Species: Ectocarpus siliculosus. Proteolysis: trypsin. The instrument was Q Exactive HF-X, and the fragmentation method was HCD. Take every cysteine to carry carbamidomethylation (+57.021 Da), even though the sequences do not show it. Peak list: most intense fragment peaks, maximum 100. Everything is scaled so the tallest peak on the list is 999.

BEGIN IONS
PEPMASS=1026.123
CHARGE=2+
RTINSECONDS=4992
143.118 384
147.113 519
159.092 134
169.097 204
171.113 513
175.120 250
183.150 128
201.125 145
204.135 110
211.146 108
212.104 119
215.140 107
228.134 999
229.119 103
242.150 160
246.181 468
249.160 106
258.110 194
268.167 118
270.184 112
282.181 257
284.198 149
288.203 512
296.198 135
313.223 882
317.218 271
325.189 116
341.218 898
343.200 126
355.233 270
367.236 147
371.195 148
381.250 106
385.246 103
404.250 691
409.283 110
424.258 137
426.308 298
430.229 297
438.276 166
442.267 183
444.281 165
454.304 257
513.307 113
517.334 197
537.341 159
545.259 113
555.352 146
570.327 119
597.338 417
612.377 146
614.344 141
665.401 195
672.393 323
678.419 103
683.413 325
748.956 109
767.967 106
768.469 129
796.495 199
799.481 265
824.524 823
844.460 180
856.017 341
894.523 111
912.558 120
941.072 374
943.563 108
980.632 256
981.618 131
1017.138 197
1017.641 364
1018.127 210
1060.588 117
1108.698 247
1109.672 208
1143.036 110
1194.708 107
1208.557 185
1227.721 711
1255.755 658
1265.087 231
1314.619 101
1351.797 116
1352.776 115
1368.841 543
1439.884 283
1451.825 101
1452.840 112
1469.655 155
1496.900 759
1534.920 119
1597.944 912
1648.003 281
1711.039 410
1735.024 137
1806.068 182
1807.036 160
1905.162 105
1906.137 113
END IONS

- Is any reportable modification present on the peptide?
  The answer is no.

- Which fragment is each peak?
  147.113 [y1], 246.181 [y2], 317.218 [y3], 404.250 [y4], 517.334 [y5], 824.524 [y8], 980.632 [y9], 1108.698 [y10], 1255.755 [y11], 1368.841 [y12], 1439.884 [y13], 1496.900 [y14], 748.956 [y14++], 1597.944 [y15], 799.481 [y15++], 1711.039 [y16], 856.017 [y16++], 912.558 [y17++], 941.072 [y18++], 171.113 [b2], 228.134 [b3], 341.218 [b4], 454.304 [b5], 555.352 [b6], 612.377 [b7], 683.413 [b8], 796.495 [b9], 943.563 [b10], 1227.721 [b12], 1534.920 [b15], 767.967 [b15++], 1648.003 [b16], 1735.024 [b17], 1806.068 [b18], 1905.162 [b19], 1351.797 [y12-NH3], 981.618 [y19-H2O++], 537.341 [b6-H2O], 665.401 [b8-H2O], 894.523 [b18-H2O++], 143.118 [a2], 313.223 [a4], 426.308 [a5], 183.150 [internal PL-CO], 201.125 [internal IS], 211.146 [internal PL], 215.140 [internal LT], 242.150 [internal GAL], 270.184 [internal VGL], 284.198 [internal GLL], 343.200 [internal LTGA], 385.246 [internal GLLT], 768.469 [b15++ 13C]

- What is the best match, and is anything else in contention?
  1) AVGLLTGALFQRPPLISAVK 0.99